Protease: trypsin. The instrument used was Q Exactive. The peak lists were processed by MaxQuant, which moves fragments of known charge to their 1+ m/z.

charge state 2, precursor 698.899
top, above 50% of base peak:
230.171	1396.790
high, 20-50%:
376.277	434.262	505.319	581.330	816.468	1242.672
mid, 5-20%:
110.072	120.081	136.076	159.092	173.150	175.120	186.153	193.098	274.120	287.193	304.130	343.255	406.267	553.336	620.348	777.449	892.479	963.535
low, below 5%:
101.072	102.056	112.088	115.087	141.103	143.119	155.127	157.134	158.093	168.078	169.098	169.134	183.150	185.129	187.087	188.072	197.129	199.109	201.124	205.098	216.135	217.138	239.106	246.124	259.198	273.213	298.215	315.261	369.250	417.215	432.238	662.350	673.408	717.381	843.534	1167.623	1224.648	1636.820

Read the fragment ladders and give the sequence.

Precursor m/z 698.899, charge 2+, neutral mass 1395.783 Da.

y-ion ladder, read starting at the C-terminus, from H2O plus a proton (19.018):
y1 376.277: +357.259 = K(+229.16)
y2 505.319: +129.042 = E
y3 620.348: +115.029 = D
y5 816.468: +196.120 = perhaps P + V (order unknown)
y6 963.535: +147.067 = F
Whole peptide (MH+) minus the last y ion: 433.26 = perhaps F + G, after taking off the terminal +229.16 (order unknown)

b series read N-terminus first; origin at a proton (1.007):
b1 287.193: +286.186 = G with the terminal +229.16
b2 434.262: +147.069 = F
b3 581.330: +147.068 = F
b5 777.449: +196.119 = perhaps P + V (order unknown)
b6 892.479: +115.030 = D
From the last b ion up to MH+ less water: 486.30 = perhaps E + K(+229.16) (order unknown)

That gives (tmt)-GFF<196.119>DEK(tmt); these steps do not settle the rest.

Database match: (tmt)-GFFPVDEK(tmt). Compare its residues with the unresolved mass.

PV accounts for the 196.119 gap (calc. 196.121).
The peptide's calculated mass is 1395.780 Da.

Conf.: 99%
Labelled peaks: imm. E at 102.056, imm. F at 120.081, whole tag at 230.171, a1 at 259.198, b1 at 287.193, y1 at 376.277, a2 at 406.267, b2 at 434.262, y2 at 505.319, a3 at 553.336, b3 at 581.330, y3 at 620.348, b5 at 777.449, y5 at 816.468, b6 at 892.479, y6 at 963.535, precursor at 1396.790